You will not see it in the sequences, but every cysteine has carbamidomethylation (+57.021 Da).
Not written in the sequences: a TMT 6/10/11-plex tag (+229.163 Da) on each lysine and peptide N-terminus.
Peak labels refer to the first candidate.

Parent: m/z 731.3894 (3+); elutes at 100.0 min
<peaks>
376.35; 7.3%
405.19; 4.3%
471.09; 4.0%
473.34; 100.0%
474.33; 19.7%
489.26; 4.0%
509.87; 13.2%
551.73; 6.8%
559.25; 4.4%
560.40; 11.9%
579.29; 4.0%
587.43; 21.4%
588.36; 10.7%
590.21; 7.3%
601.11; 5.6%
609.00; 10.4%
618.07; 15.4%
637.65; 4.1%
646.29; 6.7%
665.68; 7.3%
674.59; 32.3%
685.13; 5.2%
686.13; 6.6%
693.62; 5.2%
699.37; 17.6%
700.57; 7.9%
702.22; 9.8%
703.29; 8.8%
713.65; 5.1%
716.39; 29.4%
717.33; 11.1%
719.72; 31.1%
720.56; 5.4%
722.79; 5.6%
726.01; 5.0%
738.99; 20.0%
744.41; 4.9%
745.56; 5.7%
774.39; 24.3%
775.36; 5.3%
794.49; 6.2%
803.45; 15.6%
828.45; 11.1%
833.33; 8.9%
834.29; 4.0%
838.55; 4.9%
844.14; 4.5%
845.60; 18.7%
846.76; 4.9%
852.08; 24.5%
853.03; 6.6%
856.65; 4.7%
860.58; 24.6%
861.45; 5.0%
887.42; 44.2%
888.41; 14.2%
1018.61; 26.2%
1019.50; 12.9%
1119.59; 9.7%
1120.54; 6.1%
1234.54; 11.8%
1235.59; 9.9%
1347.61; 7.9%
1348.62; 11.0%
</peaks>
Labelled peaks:
y1 376.35
y2 473.34
y3 587.43
y4 716.39
y5 845.60
y11²⁺ 745.56
b3 559.25
b4 646.29
b6 774.39
b7 887.42
b8 1018.61
b8²⁺ 509.87
b9 1119.59
b9²⁺ 560.40
b10 1234.54
b10²⁺ 618.07
b11 1347.61
b11²⁺ 674.59
b12²⁺ 738.99
b13²⁺ 803.45
b14²⁺ 860.58
y4-NH3 699.37
y5-NH3 828.45
b10-H2O²⁺ 609.00
b13-H2O²⁺ 794.49
y2 isotope 474.33
y3 isotope 588.36
y4-NH3 isotope 700.57
y4 isotope 717.33
b6 isotope 775.36
y5 isotope 846.76
b7 isotope 888.41
b8 isotope 1019.50
b9 isotope 1120.54
b10 isotope 1235.59
Assignment: LSESGAIMTDLEENPK
ID confidence: 99%
Mods: only the fixed ones
Formula: C88[13C]8H160N20[15N]2O33S
Monoisotopic mass: 2191.1448 Da
Error: +0.7 ppm
Intensity explained: 74%
Cleavages seen: 13 of 15
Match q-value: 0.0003
Protein: Phosducin-like protein 3 (PDCL3, Q9H2J4)
Protein's organism: Homo sapiens
Residues whose order the peaks leave open: L1-E3

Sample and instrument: Sample species: Homo sapiens. Experimental condition: fraction: 18. Proteins were cut into peptides with trypsin. MS/MS on Orbitrap Fusion Lumos, fragmentation by CID. Fragment masses are of low resolution, good to about 0.5 m/z.